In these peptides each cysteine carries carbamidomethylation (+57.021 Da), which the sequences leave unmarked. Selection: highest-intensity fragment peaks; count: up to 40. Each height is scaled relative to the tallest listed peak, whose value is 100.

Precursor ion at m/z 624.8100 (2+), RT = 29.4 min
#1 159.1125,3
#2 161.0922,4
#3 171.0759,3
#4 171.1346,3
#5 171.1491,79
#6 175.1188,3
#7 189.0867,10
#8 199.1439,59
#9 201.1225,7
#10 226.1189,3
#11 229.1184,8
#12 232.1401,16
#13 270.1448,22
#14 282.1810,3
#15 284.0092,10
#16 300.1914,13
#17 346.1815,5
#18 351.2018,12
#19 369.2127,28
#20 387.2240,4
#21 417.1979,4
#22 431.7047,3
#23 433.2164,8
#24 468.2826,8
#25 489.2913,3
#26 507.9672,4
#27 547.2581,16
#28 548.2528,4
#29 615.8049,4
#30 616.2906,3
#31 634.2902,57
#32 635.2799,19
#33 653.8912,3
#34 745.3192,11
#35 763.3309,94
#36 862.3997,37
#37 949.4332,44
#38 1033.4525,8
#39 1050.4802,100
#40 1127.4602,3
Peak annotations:
* 175.1188 = y1 +R
* 232.1401 = y2 +G
* 346.1815 = y3 +N
* 433.2164 = y4 +S
* 547.2581 = y5 +N
* 634.2902 = y6 +S
* 763.3309 = y7 +E
* 862.3997 = y8 +V
* 431.7047 = y8++
* 949.4332 = y9 +S
* 1050.4802 = y10 +T
* 199.1439 = b2 +VV
* 300.1914 = b3 +T
* 387.2240 = b4 +S
* 745.3192 = y7-H2O
* 1033.4525 = y10-NH3
* 282.1810 = b3-H2O
* 369.2127 = b4-H2O
* 468.2826 = b5-H2O
* 171.1491 = a2
* 615.8049 = p-H2O++
* 161.0922 = int. TS-CO
* 171.0759 = int. TS-H2O
* 189.0867 = int. TS
* 201.1225 = int. VT
* 229.1184 = int. VE
* 417.1979 = int. TSVE
Ranked matches:
  VVTSVESNSNGR | 99%
Theoretical neutral mass: 1247.6106 Da; Backbone bonds with an ion: 10 of 11; From protein: Pleckstrin (PLEK, P08567); Protein positions: 296-307; Order not shown by the fragments: none

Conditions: The origin of the sample is Homo sapiens. How were the ions fragmented? By HCD.